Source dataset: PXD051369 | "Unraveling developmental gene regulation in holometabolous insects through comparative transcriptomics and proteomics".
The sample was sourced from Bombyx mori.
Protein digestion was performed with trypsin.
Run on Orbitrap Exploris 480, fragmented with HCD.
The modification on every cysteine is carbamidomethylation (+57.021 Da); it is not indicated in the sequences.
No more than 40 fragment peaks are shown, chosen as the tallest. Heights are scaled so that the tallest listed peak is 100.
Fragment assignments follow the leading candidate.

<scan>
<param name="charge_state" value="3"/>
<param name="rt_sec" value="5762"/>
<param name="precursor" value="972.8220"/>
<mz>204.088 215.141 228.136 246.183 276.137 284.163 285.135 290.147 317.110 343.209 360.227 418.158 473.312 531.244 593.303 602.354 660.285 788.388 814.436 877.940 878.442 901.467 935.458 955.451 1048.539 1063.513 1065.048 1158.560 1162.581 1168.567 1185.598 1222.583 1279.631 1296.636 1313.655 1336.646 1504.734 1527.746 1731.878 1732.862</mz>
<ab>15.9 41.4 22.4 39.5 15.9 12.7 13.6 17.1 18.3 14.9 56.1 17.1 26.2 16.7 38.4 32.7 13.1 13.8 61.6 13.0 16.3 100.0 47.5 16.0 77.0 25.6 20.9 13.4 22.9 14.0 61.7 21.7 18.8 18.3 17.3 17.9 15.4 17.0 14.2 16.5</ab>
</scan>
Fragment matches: 246.18: y2 +VK | 360.23: y3 +N | 473.31: y4 +I | 602.35: y5 +E | 814.44: y7 +PD | 901.47: y8 +S | 1048.54: y9 +F | 1185.60: y10 +H | 593.30: y10^2 | 1313.66: y11 +Q | 1527.75: y13 +DV | 877.94: y15^2 +NI | 1065.05: y18^2 +FQV | 215.14: b2 +IT | 531.24: b5 +SND | 660.29: b6 +E | 788.39: b7 +K | 935.46: b8 +F | 1063.51: b9 +Q | 1162.58: b10 +V | 1504.73: b13 +NID | 1731.88: b15 +VQ | 1222.58: b21^2 | 1168.57: y10-NH3 | 1296.64: y11-NH3 | 284.16: b3-H2O | 228.14: int QV | 276.14: int FQ | 285.14: int HF | 317.11: int SND | 418.16: int TSND | 878.44: y15^2 isotope
Best hit: ITSNDEKFQVNIDVQHFSPDEINVK (confident)
Mods: none | Chemical formula: C128H198N34O44 | Calculated monoisotopic mass: 2915.4301 Da | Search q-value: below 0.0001 | Species: Bombyx mori